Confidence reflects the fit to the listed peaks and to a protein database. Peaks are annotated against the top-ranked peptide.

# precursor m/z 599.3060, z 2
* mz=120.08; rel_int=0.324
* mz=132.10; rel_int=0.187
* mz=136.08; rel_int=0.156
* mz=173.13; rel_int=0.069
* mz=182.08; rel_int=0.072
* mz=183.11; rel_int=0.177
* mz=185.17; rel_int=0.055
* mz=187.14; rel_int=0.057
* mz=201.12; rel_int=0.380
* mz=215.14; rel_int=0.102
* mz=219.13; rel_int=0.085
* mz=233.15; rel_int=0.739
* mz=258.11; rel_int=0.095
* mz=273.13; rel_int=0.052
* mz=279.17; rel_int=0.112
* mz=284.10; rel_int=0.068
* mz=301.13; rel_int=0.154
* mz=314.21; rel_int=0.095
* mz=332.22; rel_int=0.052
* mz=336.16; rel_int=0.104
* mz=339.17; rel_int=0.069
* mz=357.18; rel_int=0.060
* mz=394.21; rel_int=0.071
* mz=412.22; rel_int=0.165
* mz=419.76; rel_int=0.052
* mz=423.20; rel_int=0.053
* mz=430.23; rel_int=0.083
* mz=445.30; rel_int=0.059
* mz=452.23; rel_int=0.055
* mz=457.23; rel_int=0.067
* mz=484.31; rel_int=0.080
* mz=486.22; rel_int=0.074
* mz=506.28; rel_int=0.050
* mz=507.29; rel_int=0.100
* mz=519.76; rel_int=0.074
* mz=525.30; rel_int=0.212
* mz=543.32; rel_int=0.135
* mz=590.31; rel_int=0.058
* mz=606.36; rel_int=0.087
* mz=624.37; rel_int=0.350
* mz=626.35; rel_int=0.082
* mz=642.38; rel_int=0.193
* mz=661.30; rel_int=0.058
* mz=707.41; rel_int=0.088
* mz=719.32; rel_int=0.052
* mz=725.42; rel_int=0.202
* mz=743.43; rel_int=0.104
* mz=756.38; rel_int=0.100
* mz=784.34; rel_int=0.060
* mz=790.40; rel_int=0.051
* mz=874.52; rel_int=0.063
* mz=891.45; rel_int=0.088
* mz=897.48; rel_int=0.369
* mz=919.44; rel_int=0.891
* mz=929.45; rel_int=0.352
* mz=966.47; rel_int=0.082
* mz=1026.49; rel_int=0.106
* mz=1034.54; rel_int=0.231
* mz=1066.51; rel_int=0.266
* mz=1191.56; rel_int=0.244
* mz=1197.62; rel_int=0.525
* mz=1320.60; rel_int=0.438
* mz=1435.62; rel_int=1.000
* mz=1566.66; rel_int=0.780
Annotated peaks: 120.08 (Imm-F); 132.10 (y1); 136.08 (Imm-Y); 273.13 (a2); 279.17 (y2); 301.13 (b2); 590.31 (p-H2O²⁺); 790.40 (b6); 891.45 (a7); 897.48 (y7); 919.44 (b7); 1034.54 (y8); 1066.51 (b8)
Top hit: YHARVYEFL, 0.99
Mods: none
Intensity explained: 26%
Order not shown by the fragments: A3-Y6

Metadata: Material from Homo sapiens was analysed. Recorded for this sample: material: primary tumor tissue (colon); clinical group: colorectal adenocarcinoma; extract: HLA class I peptides (W6/32 immunoprecipitation). The peptides went into the measurement without being digested by a protease. Run on Orbitrap Ascend.